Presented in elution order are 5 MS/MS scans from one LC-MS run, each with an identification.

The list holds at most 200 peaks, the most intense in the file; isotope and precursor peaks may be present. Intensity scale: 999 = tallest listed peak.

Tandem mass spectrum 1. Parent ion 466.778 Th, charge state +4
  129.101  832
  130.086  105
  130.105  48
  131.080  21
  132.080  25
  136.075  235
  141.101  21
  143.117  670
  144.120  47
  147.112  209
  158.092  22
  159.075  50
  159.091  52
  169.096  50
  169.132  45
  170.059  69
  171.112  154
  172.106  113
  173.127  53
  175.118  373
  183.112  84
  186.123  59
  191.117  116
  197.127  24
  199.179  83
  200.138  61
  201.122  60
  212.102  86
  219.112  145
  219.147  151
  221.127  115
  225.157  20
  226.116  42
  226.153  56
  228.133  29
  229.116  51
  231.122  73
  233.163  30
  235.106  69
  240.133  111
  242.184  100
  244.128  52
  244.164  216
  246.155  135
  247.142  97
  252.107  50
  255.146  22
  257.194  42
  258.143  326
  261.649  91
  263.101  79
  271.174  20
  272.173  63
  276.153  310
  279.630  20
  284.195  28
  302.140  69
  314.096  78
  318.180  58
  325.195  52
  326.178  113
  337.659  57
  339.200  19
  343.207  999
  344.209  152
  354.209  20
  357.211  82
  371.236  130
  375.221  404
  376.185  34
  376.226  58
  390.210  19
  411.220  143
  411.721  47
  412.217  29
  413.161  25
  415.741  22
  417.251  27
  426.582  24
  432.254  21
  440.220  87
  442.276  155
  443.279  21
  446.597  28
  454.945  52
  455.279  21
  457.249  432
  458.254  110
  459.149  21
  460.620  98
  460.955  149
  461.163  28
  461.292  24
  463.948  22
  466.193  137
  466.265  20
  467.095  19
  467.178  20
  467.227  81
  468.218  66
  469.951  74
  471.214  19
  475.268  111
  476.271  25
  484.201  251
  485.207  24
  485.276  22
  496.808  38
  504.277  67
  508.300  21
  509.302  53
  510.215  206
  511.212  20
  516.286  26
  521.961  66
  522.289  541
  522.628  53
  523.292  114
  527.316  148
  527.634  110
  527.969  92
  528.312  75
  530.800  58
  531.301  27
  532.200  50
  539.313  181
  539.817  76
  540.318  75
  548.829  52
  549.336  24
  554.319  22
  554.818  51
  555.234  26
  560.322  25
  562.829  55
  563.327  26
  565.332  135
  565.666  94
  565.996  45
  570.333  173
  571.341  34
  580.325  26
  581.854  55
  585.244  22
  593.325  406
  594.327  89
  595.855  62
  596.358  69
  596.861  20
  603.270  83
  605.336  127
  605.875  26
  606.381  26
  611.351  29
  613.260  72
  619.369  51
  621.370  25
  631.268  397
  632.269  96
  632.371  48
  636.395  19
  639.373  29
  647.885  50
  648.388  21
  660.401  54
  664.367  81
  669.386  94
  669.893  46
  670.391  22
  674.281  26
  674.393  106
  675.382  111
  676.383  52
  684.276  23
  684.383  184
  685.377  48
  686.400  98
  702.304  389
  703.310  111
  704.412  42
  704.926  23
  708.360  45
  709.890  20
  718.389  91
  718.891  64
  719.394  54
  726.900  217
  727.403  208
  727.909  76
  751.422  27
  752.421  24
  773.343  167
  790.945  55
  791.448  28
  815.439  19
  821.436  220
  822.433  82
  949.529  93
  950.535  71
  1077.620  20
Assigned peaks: 175.118 y1, 246.155 y2, 343.207 y3, 172.106 y3^2+, 457.249 y4, 570.333 y5, 684.383 y6, 821.436 y7, 411.220 y7^2+, 949.529 y8, 475.268 y8^2+, 1077.620 y9, 539.313 y9^2+, 595.855 y10^2+, 669.386 y11^2+, 446.597 y11^3+, 726.900 y12^2+, 790.945 y13^2+, 527.634 y13^3+, 565.332 y14^3+, 171.112 b2, 284.195 b3, 527.316 b5, 674.393 b6, 647.885 b11^2+, 432.254 b11^3+, 704.412 b12^2+, 469.951 b12^3+, 158.092 y1-NH3, 325.195 y3-H2O, 326.178 y3-NH3, 440.220 y4-NH3, 530.800 y9-NH3^2+, 718.389 y12-NH3^2+, 509.302 b5-H2O, 581.854 b10-H2O^2+, 639.373 b11-NH3^2+, 143.117 a2, 357.211 int. LKD, 376.185 int. DFL, 504.277 int. LKDF, 144.120 a2 iso1, 344.209 y3 iso1, 411.721 y7^2+ iso1, 458.254 y4 iso1, 527.969 y13^3+ iso1, 531.301 y9-NH3^2+ iso1, 539.817 y9^2+ iso1, 540.318 y9^2+ iso2, 565.666 y14^3+ iso1, 565.996 y14^3+ iso2, 571.341 y5 iso1, 596.358 y10^2+ iso1, 596.861 y10^2+ iso2, 648.388 b11^2+ iso1, 669.893 y11^2+ iso1, 670.391 y11^2+ iso2, 718.891 y12-NH3^2+ iso1, 719.394 y12-NH3^2+ iso2, 727.403 y12^2+ iso1, 727.909 y12^2+ iso2, 791.448 y13^2+ iso1, 822.433 y7 iso1, 950.535 y8 iso1
Match: GLLKDFLKKHNLNPAR, near certain, 99%
Mods: none | Intensity explained: 40% | Neutral mass: 1863.083 Da | Order taken from the database: G1-L2

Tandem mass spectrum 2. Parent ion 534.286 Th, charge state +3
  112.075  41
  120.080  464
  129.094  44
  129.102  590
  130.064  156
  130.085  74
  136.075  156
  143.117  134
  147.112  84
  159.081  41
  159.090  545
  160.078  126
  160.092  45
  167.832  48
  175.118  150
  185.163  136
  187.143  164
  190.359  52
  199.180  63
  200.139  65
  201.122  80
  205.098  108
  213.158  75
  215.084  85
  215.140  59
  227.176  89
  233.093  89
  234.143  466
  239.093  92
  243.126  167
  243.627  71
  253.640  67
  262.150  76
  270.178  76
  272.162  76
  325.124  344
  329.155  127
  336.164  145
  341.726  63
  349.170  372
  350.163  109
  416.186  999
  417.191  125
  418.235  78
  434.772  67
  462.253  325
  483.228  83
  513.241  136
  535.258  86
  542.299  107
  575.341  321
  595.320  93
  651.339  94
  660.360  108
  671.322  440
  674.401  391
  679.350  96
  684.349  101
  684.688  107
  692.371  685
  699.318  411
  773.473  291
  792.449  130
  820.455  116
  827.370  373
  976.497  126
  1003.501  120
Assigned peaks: 147.112 y1, 234.143 y2, 349.170 y3, 462.253 y4, 575.341 y5, 674.401 y6, 773.473 y7, 329.155 b3, 416.186 b4, 513.241 b5, 699.318 b6, 350.163 b6^2+, 827.370 b7, 129.102 y1-H2O, 130.085 y1-NH3, 671.322 a6, 185.163 int. VL-CO, 199.180 int. LL-CO, 213.158 int. VL, 227.176 int. LL, 159.090 W immonium, 160.092 W immonium iso1, 417.191 b4 iso1
Match: RGDSPWQVVLLDSK via the M+1 peak, very likely, 90%
Mods: none | Intensity explained: 55% | Neutral mass: 1599.836 Da (M+1 peak) | Order taken from the database: R1-D3

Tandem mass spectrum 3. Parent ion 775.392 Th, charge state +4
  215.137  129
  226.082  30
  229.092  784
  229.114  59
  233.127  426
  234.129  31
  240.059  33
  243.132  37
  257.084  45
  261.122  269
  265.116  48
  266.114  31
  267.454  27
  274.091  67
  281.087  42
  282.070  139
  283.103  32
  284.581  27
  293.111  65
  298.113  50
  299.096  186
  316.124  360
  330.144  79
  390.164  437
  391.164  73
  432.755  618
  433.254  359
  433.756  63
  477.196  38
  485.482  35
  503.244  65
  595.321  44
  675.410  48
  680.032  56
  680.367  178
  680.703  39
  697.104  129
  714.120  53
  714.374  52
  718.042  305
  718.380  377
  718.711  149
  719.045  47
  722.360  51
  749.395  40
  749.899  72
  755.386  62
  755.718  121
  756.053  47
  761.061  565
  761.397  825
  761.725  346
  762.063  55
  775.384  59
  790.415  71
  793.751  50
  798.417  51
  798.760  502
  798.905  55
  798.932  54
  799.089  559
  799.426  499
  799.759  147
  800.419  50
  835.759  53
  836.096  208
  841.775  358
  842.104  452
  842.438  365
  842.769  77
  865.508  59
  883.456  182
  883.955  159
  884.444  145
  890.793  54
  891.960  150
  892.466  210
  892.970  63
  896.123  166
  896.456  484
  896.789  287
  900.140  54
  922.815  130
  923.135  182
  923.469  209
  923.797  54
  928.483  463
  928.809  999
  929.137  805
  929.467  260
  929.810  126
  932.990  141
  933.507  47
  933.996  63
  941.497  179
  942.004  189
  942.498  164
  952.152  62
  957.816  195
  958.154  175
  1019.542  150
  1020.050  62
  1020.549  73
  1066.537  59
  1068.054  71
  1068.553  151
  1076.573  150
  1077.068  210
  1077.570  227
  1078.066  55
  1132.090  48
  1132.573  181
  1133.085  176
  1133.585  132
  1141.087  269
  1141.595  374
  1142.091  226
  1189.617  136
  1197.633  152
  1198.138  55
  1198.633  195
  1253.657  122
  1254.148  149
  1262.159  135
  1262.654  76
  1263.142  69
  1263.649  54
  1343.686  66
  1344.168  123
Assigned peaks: 432.755 y7^2+, 749.395 y13^2+, 798.932 y14^2+, 891.960 y15^2+, 941.497 y16^2+, 1019.542 y18^2+, 680.032 y18^3+, 1076.573 y19^2+, 718.042 y19^3+, 1141.087 y20^2+, 761.061 y20^3+, 1197.633 y21^2+, 798.760 y21^3+, 1262.159 y22^2+, 841.775 y22^3+, 1343.686 y23^2+, 896.123 y23^3+, 928.483 y24^3+, 229.092 b2, 316.124 b3, 790.415 y14-NH3^2+, 883.456 y15-NH3^2+, 932.990 y16-NH3^2+, 1068.054 y19-NH3^2+, 1132.090 y20-H2O^2+, 1132.573 y20-NH3^2+, 1253.657 y22-NH3^2+, 298.113 b3-H2O, 299.096 b3-NH3, 775.384 precursor^4+, 215.137 int. EI-CO, 233.127 int. PY-CO, 243.132 int. EI, 261.122 int. PY, 265.116 int. YE-CO, 293.111 int. YE, 390.164 int. PYE, 477.196 int. SPYE, 234.129 int. PY-CO iso1, 391.164 int. PYE iso1, 433.254 y7^2+ iso1, 433.756 y7^2+ iso2, 718.380 y19^3+ iso1, 718.711 y19^3+ iso2, 719.045 y19^3+ iso3, 749.899 y13^2+ iso1, 761.397 y20^3+ iso1, 761.725 y20^3+ iso2, 762.063 y20^3+ iso3, 799.089 y21^3+ iso1, 799.426 y21^3+ iso2, 799.759 y21^3+ iso3, 842.104 y22^3+ iso1, 842.438 y22^3+ iso2, 842.769 y22^3+ iso3, 883.955 y15-NH3^2+ iso1, 892.466 y15^2+ iso1, 892.970 y15^2+ iso2, 896.456 y23^3+ iso1, 896.789 y23^3+ iso2, 928.809 y24^3+ iso1, 929.137 y24^3+ iso2, 929.467 y24^3+ iso3, 942.004 y16^2+ iso1, 942.498 y16^2+ iso2, 1020.050 y18^2+ iso1, 1020.549 y18^2+ iso2, 1068.553 y19-NH3^2+ iso1, 1077.068 y19^2+ iso1, 1077.570 y19^2+ iso2, 1078.066 y19^2+ iso3, 1133.085 y20-NH3^2+ iso1, 1133.585 y20-NH3^2+ iso2, 1141.595 y20^2+ iso1, 1142.091 y20^2+ iso2, 1198.138 y21^2+ iso1, 1254.148 y22-NH3^2+ iso1, 1262.654 y22^2+ iso1
Match: NNSPYEIENGVVWVSFRGADYSLRAVR, near certain, 99%
Mods: none | Intensity explained: 81% | Neutral mass: 3097.539 Da | Order taken from the database: G10-V11, S15-D20, Y21-R27

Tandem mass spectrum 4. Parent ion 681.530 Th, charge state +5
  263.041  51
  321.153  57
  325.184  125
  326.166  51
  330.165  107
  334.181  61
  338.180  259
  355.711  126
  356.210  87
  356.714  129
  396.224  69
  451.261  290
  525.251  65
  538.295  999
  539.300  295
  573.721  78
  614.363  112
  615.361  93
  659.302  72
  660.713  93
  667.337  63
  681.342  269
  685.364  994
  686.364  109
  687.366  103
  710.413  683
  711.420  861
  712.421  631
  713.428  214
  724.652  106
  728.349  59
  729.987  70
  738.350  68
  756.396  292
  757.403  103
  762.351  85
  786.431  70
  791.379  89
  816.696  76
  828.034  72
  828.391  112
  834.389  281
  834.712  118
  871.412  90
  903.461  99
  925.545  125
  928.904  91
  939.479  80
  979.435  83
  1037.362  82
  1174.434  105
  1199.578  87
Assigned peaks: 338.180 y2, 451.261 y3, 538.295 y4, 685.364 y5, 756.396 y6, 903.461 y7, 1037.362 b9, 1174.434 b10, 659.302 b17^3+, 321.153 y2-NH3, 334.181 y5-H2O^2+, 1199.578 y10-NH3, 928.904 b16-H2O^2+, 979.435 b17-H2O^2+, 325.184 int. PNL, 396.224 int. PNLA, 539.300 y4 iso1, 686.364 y5 iso1, 757.403 y6 iso1
Match: TDTSHHDQDHPTFNKITPNLAEFAFSLYR via the M+1 peak, very likely, 90%
Mods: none | Intensity explained: 45% | Neutral mass: 3402.614 Da (M+1 peak) | Order taken from the database: T1-D9, P11-T17, P18-E22, Y28-R29

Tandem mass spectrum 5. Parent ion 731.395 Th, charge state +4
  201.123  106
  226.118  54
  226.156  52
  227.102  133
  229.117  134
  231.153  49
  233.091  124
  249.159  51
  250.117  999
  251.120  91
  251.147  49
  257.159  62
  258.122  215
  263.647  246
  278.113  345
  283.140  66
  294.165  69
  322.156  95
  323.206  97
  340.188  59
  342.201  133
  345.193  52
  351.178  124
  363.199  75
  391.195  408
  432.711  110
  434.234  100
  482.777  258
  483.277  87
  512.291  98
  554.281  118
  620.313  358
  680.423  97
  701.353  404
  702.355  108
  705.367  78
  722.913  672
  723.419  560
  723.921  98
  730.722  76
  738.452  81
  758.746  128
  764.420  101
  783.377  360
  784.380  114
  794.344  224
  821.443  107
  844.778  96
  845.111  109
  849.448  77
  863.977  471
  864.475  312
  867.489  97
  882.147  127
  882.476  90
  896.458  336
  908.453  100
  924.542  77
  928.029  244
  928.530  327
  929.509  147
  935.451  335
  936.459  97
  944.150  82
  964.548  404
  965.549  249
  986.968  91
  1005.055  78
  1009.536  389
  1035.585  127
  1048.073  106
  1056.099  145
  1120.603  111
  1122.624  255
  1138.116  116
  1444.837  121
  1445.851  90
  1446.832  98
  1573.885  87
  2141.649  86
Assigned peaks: 363.199 y3, 434.234 y4, 620.313 y5, 783.377 y6, 896.458 y7, 1009.536 y8, 1122.624 y9, 1444.837 y12, 722.913 y12^2+, 863.977 y15^2+, 928.029 y16^2+, 1056.099 y18^2+, 758.746 y19^3+, 882.147 y22^3+, 278.113 b2, 391.195 b3, 794.344 b6-NH3, 250.117 a2, 226.118 int. QP, 257.159 int. QK, 258.122 int. AW, 283.140 int. PGQ, 323.206 int. PPK, 251.120 a2 iso1, 723.419 y12^2+ iso1, 723.921 y12^2+ iso2, 784.380 y6 iso1, 864.475 y15^2+ iso1, 882.476 y22^3+ iso1, 928.530 y16^2+ iso1, 1445.851 y12 iso1
Match: NYLAWYQQKPGQPPKLLIYWASTR via the M+1 peak, very likely, 90%
Mods: none | Intensity explained: 57% | Neutral mass: 2921.551 Da (M+1 peak) | Order taken from the database: N1-Y2, A4-W5, P10-Q12, P13-K15, S22-R24

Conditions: Sample organism: Homo sapiens. Urine proteins processed on an MStern blot membrane plate, digested, analysed by LC-MS/MS on a Q Exactive with a 75 min gradient in DDA mode, 4 ul injection. Experimental condition: material: urine; method: MStern blot, Q Exactive, 75 min gradient, DDA. Digestion was done with trypsin. Frag. method: HCD.